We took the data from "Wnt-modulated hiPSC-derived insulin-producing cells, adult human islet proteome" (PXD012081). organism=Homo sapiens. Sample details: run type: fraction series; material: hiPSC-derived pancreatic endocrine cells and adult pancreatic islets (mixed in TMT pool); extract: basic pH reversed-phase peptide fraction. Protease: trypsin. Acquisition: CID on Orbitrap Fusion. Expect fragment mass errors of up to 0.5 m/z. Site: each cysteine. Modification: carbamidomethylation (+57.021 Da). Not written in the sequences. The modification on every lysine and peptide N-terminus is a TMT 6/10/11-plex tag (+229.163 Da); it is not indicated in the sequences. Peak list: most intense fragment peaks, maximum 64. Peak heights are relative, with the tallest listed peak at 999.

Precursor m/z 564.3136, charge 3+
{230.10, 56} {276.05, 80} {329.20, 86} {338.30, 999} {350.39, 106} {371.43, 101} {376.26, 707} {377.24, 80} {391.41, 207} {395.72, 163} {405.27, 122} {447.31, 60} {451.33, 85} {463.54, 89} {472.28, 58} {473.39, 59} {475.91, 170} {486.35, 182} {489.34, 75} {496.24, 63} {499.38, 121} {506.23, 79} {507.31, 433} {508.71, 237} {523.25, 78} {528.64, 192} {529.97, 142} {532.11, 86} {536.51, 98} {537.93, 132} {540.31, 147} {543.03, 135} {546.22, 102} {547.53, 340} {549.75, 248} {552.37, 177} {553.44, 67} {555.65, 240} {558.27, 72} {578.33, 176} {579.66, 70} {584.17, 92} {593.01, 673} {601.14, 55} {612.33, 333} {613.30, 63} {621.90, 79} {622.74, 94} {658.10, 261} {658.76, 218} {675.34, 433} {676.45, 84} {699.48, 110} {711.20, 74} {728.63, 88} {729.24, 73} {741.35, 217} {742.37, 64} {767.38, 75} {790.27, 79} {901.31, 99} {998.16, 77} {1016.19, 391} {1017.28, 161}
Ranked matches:
1) GVLIECDPAMK (confidence 99%)
Mods: only the fixed ones; Theoretical neutral mass: 1689.9199 Da; Share of listed intensity explained: 54%; Backbone bonds with an ion: 8 of 10; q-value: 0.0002; Source protein: General transcription factor IIH subunit 5 (GTF2H5, Q6ZYL4); Organism: Homo sapiens
Interpreted peaks: 376.26 -> y1 +K | 507.31 -> y2 +M | 578.33 -> y3 +A | 675.34 -> y4 +P | 338.30 -> y4²⁺ | 790.27 -> y5 +D | 395.72 -> y5²⁺ | 475.91 -> y6²⁺ +C | 540.31 -> y7²⁺ +E | 499.38 -> b3 +GVL | 612.33 -> b4 +I | 741.35 -> b5 +E | 371.43 -> b5²⁺ | 901.31 -> b6 +C | 451.33 -> b6²⁺ | 508.71 -> b7²⁺ +D | 593.01 -> b9²⁺ +PA | 658.76 -> b10²⁺ +M | 489.34 -> y2-H2O | 558.27 -> precursor-H2O³⁺ | 377.24 -> y1 M+1 | 613.30 -> b4 M+1 | 676.45 -> y4 M+1 | 742.37 -> b5 M+1